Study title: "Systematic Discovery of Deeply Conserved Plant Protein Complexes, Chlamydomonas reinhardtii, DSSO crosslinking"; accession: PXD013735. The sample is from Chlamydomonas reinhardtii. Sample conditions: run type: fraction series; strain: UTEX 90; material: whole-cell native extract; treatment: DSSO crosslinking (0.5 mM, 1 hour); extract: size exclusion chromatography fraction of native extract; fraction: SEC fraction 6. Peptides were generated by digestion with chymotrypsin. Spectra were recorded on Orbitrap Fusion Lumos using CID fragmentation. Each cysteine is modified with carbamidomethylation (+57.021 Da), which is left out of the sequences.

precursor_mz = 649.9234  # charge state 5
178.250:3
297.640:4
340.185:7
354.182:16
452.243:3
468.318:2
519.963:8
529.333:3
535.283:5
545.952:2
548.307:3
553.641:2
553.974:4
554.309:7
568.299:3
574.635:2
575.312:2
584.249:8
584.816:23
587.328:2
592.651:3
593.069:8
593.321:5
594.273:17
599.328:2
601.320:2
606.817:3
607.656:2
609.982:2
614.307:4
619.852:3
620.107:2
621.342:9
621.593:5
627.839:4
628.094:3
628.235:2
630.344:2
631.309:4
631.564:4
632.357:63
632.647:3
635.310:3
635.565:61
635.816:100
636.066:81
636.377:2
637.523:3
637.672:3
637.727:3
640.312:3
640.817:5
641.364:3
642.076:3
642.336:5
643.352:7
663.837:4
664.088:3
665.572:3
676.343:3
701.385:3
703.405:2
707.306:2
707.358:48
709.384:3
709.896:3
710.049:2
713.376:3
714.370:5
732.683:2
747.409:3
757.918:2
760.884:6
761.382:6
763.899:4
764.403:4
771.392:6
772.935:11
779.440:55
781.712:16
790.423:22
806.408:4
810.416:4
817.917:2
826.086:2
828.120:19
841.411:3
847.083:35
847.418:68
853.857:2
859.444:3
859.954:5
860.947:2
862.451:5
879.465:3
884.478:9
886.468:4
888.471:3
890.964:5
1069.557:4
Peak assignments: 663.837 [y11^2+]; 760.884 [y13^2+]; 810.416 [y14^2+]; 732.683 [y19^3+]; 781.712 [y20^3+]; 847.083 [y22^3+]; 594.273 [b5]; 297.640 [b5^2+]; 707.358 [b6]; 354.182 [b6^2+]; 452.243 [b8^2+]; 575.312 [b10^2+]; 676.343 [b12^2+]; 841.411 [b22^3+]; 761.382 [y13^2+ iso1]; 847.418 [y22^3+ iso1]
Leading candidate: NGREHIPVFVSDQM(+15.99)VGHRLGEFSPTRTY - fairly high, 90%
Precursor mass error: -0.9 ppm | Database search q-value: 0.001 | Source protein: Small ribosomal subunit protein uS19c (rps19, P59776) | Location: 53-80 | Protein's organism: Chlamydomonas reinhardtii | Order taken from the database: N1-H5, P7-V8, S11-D12, Q13-M14, G16-H17, R18-F22, S23-Y28